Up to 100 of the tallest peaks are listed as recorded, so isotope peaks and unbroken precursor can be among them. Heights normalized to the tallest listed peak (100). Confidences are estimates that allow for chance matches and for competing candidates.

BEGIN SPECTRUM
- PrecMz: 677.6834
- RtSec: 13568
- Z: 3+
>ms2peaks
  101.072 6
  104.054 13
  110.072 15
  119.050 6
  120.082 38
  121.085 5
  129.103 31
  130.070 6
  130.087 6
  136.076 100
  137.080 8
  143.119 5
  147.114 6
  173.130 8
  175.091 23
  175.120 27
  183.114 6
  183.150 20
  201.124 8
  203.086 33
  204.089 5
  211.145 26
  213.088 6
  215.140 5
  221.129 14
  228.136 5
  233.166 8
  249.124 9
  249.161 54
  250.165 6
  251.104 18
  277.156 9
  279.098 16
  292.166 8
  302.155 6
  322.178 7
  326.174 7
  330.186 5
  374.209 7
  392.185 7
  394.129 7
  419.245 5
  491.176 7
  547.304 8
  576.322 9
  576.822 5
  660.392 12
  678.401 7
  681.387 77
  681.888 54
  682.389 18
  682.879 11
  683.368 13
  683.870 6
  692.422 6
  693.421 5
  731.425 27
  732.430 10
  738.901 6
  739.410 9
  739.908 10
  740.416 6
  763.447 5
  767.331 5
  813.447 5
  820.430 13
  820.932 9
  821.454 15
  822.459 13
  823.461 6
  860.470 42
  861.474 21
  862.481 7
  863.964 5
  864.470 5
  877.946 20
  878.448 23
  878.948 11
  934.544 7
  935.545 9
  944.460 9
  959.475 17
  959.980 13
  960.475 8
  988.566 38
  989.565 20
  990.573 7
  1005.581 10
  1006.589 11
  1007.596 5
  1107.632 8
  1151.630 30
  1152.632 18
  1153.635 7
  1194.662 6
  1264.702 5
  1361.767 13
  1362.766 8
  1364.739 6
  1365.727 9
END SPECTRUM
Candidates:
- IYDYDPLYKEALQMLR	0.99
Theoretical neutral mass: 2030.0183 Da
Matched intensity: 66%
Bond coverage: 14 of 15
Observed mass: 2030.028 Da
Assignments:
* 101.07 = immonium Q
* 104.05 = immonium M
* 136.08 = immonium Y
* 137.08 = immonium Y iso1
* 175.12 = y1
* 183.15 = int PL-28
* 211.15 = int PL
* 213.09 = int DP
* 249.16 = a2
* 250.17 = a2 iso1
* 251.10 = int YD-28
* 277.16 = b2
* 279.10 = int YD
* 292.17 = int YK
* 326.17 = int DPL
* 374.21 = int PLY
* 392.19 = b3
* 394.13 = int DYD
* 419.25 = y3
* 491.18 = int DYDP
* 547.30 = y4
* 576.32 = y9^2
* 576.82 = y9^2 iso1
* 660.39 = y5
* 681.39 = y11^2
* 681.89 = y11^2 iso1
* 682.39 = y11^2 iso2
* 731.43 = y6
* 732.43 = y6 iso1
* 738.90 = y12^2
* 767.33 = b6
* 820.43 = y13^2
* 820.93 = y13^2 iso1
* 860.47 = y7
* 861.47 = y7 iso1
* 862.48 = y7 iso2
* 877.95 = y14^2
* 878.45 = y14^2 iso1
* 878.95 = y14^2 iso2
* 959.48 = y15^2
* 959.98 = y15^2 iso1
* 960.48 = y15^2 iso2
* 988.57 = y8
* 989.57 = y8 iso1
* 990.57 = y8 iso2
* 1151.63 = y9
* 1152.63 = y9 iso1
* 1153.64 = y9 iso2
* 1264.70 = y10
* 1361.77 = y11
* 1362.77 = y11 iso1

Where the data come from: Sample source (organism): Homo sapiens. Conditions of this sample: material: cell line; strain: IOSE397. Digest: trypsin. Spectra were acquired by HCD fragmentation.